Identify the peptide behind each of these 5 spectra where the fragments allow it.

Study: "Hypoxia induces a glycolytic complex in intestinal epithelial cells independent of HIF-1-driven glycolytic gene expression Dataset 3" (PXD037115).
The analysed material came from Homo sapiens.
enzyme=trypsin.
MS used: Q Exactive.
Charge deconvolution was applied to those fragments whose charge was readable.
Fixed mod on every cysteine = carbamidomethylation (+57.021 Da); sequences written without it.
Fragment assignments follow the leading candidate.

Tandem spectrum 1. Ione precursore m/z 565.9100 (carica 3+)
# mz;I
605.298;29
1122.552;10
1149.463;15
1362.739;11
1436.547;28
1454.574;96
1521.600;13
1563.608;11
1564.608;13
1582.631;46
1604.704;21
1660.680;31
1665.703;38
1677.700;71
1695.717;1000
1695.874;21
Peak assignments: {"y5": 605.298, "y12": 1454.574, "y13 +Q": 1582.631, "b13": 1521.600, "y12-18": 1436.547, "y13-18": 1564.608, "parent": 1695.717}
Interpretation: LQAQVECSHSSQQR and a calcium ion in place of two protons (+37.947 Da), position not fixed by the fragments
Estimated confidence: low
Competing matches: none in contention

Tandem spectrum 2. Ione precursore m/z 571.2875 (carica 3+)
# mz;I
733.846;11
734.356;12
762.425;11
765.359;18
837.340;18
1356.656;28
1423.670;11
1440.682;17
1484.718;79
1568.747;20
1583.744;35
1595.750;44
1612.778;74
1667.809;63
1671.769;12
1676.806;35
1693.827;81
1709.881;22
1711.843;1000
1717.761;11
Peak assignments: {"y7": 762.425, "y12": 1356.656, "y13 +Q": 1484.718, "y14 +Q": 1612.778, "b7": 837.340, "y13-17^2+": 734.356, "y14-17": 1595.750, "parent": 1711.843}
Interpretation: VQQTVQDLFGRAPSK + a calcium ion in place of two protons (+37.947 Da) (site open)
Estimated confidence: low
Competing matches: none in contention

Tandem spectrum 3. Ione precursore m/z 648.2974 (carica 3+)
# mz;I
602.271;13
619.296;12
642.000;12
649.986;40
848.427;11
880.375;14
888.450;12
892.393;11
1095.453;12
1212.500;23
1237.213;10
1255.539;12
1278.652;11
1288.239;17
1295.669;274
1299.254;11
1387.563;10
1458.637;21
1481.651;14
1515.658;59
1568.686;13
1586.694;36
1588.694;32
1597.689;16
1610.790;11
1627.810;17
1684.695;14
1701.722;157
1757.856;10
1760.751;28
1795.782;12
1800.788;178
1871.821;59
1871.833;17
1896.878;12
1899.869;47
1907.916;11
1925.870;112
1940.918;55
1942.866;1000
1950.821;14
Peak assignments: {"y8": 848.427, "y11 +PND(+37.96)": 1212.500, "y13 +FV": 1458.637, "y14 +G": 1515.658, "y15 +A": 1586.694, "y16 +D": 1701.722, "y17 +V": 1800.788, "y18 +A": 1871.833, "b11": 1095.453, "y15-18": 1568.686, "y16-17": 1684.695, "y17-17^2+": 892.393, "parent": 1942.866}
Interpretation: AAVDAGFVPNDMQVGQTGK, carrying a potassium ion in place of a proton (+37.956 Da) at an undetermined site
Estimated confidence: low
Competing matches: none in contention

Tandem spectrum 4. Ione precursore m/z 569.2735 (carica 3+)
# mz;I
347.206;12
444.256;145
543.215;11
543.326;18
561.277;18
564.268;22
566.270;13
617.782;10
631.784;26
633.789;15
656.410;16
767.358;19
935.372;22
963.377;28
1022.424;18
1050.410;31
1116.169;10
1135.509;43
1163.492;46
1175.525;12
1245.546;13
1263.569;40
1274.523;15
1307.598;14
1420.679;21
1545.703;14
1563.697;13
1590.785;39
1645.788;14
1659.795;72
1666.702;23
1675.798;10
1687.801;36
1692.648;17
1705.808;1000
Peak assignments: {"y3 +TAR": 347.206, "y4 +P": 444.256, "y5 +V": 543.326, "y6 +L": 656.410, "y11": 1307.598, "y12 +L": 1420.679, "y14 +AV": 1590.785, "b8": 963.377, "b9 +S": 1050.410, "b10 +L": 1163.492, "parent": 1705.808}
Interpretation: DAVLYFSESLVPTAR and a calcium ion in place of two protons (+37.947 Da), position not fixed by the fragments
Estimated confidence: fairly high
Competing matches: none in contention
Species: Homo sapiens

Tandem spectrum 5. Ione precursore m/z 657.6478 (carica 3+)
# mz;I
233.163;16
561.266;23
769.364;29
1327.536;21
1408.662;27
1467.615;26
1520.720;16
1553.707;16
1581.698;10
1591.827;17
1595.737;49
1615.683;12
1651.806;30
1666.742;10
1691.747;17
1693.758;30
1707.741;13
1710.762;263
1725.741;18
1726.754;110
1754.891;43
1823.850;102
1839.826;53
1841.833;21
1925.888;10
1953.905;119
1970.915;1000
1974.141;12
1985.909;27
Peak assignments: {"y14": 1595.737, "y15 +D": 1710.762, "y16 +L": 1823.850, "y13-18": 1520.720, "y15-17": 1693.758, "a2": 233.163, "parent": 1970.915}
Interpretation: FLDGNELTLADCNLLPK and a calcium ion in place of two protons (+37.947 Da), position not fixed by the fragments
Estimated confidence: very low
Competing matches: none in contention